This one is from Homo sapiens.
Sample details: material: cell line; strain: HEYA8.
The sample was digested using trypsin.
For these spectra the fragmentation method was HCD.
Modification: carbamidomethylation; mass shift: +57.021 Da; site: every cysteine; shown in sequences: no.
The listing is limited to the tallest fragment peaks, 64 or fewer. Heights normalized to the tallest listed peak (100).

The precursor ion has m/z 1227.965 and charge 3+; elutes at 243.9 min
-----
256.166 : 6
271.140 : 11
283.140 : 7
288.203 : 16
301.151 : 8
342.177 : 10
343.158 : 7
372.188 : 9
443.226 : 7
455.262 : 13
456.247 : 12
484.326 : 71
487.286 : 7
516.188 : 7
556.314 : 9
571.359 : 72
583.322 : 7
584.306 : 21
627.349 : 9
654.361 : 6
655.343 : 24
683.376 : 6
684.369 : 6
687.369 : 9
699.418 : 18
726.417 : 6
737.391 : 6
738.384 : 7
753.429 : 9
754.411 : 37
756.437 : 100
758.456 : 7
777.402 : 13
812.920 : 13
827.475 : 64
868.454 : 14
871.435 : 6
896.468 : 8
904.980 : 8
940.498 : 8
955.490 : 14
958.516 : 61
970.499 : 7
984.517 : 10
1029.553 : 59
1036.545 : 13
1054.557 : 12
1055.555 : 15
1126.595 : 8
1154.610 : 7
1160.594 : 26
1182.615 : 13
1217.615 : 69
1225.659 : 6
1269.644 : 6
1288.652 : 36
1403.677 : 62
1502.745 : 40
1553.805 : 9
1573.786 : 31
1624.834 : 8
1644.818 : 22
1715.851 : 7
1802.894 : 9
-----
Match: AQAALQ[+0.9840]AVNSVQSGNLALAASAAAVDAGMAMAGQSPVLR, high, 90%
PTMs: deamidation on Q6
Calculated mass: 3680.8614 Da
Intensity explained: 85%
From protein: Polypyrimidine tract-binding protein 1 (PTBP1, P26599)
Residues: 147-185
Order taken from the database: A1-A3, G14-L16, L18-A20, P36-V37, L38-R39
Explained peaks: int AAL = 256.17, b3 = 271.14, int VNS-H2O = 283.14, y2 = 288.20, int VNS = 301.15, b4 = 342.18, int AVNS = 372.19, b5 = 455.26, y4 = 484.33, a6 = 556.31, y5 = 571.36, b6 = 584.31, a7 = 627.35, b7 = 655.34, y6 = 699.42, a8 = 726.42, b8-NH3 = 737.39, b8 = 754.41, y7 = 756.44, y8 = 827.48, b9 = 868.45, y9-H2O = 940.50, b10 = 955.49, y9 = 958.52, y10 = 1029.55, b11-H2O = 1036.55, b11 = 1054.56, b11 iso1 = 1055.56, y11 = 1160.59, b12 = 1182.62, y12 = 1217.62, b13 = 1269.64, y13 = 1288.65, y14 = 1403.68, y15 = 1502.75, b16 = 1553.81, y16 = 1573.79, b17 = 1624.83, y17 = 1644.82, y18 = 1715.85, y19 = 1802.89